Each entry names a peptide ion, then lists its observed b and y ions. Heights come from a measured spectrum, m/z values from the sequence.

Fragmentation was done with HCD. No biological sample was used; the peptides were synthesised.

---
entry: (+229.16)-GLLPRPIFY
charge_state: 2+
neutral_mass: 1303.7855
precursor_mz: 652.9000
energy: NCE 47
m_z: [513.360, 400.276, 287.192, 329.150, 539.286, 792.440, 383.760, 182.081, 610.413, 905.524, 1018.608, 432.287, 695.388]
intensity: [100, 73, 25, 17, 10, 10, 9, 5, 4, 3, 2, 1, 1]
label: ["b3", "b2", "b1", "y2", "y4", "y6", "b5^2+", "y1", "b4", "y7", "y8", "b6^2+", "y5"]

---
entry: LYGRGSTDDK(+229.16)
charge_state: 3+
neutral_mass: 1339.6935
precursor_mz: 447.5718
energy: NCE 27
m_z: [614.312, 532.780, 491.303, 376.276, 606.330, 277.155, 354.192, 425.706, 634.331, 246.155, 483.220, 851.431]
intensity: [100, 97, 12, 11, 7, 4, 2, 2, 2, 1, 1, 1]
label: ["y9^2+", "y8^2+", "y2", "y1", "y3", "b2", "y4^2+", "b8^2+", "b6", "y2^2+", "b9^2+", "y6"]

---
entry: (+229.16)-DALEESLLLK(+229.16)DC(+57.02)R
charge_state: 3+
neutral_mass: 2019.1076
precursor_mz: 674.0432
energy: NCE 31
m_z: [843.490, 335.150, 617.363, 658.361, 681.884, 787.404, 874.436, 923.505, 345.197, 785.976, 838.466, 987.520, 175.119, 529.318, 416.234, 802.948, 920.518, 1100.604, 450.177, 460.763, 517.305, 746.406, 807.434, 1033.603, 573.847, 1213.688]
intensity: [100, 80, 9, 9, 7, 7, 7, 7, 6, 6, 6, 6, 4, 4, 3, 3, 3, 3, 2, 2, 2, 2, 2, 2, 1, 1]
label: ["b11^2+", "y2", "y8^2+", "b4", "y9^2+", "b5", "b6", "b12^2+", "b1", "b10^2+", "y12^2+", "b7", "y1", "b3", "b2", "y11^2+", "y5", "b8", "y3", "y5^2+", "y6^2+", "y10^2+", "y4", "y6", "y7^2+", "b9"]

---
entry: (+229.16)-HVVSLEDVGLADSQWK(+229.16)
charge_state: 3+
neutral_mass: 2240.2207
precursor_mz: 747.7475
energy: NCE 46
m_z: [376.276, 367.229, 466.298, 565.366, 652.398, 562.355, 1009.552, 326.703, 505.279, 777.446, 765.482, 283.187, 447.766, 894.525, 690.414, 892.473, 233.652, 963.510, 1165.641]
intensity: [100, 75, 59, 41, 36, 33, 23, 20, 13, 10, 8, 6, 6, 6, 5, 4, 3, 3, 3]
label: ["y1", "b1", "b2", "b3", "b4", "y2", "b7", "b4^2+", "b7^2+", "y4", "b5", "b3^2+", "b6^2+", "b6", "y3", "y5", "b2^2+", "y6", "b9"]

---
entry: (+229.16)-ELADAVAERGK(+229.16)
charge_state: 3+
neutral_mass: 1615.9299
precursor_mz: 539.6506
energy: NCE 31
m_z: [480.295, 658.361, 295.203, 433.297, 729.398, 629.869, 359.213, 592.827, 828.466, 376.276, 472.297, 573.327, 543.334, 899.504, 359.724, 395.243, 621.338, 444.777, 537.809]
intensity: [100, 51, 19, 19, 19, 13, 9, 7, 7, 5, 5, 4, 3, 3, 2, 2, 2, 1, 1]
label: ["y7^2+", "b4", "y3^2+", "y2", "b5", "y10^2+", "b1", "b9^2+", "b6", "y1", "b2", "y9^2+", "b3", "b7", "y4^2+", "y5^2+", "b10^2+", "y6^2+", "y8^2+"]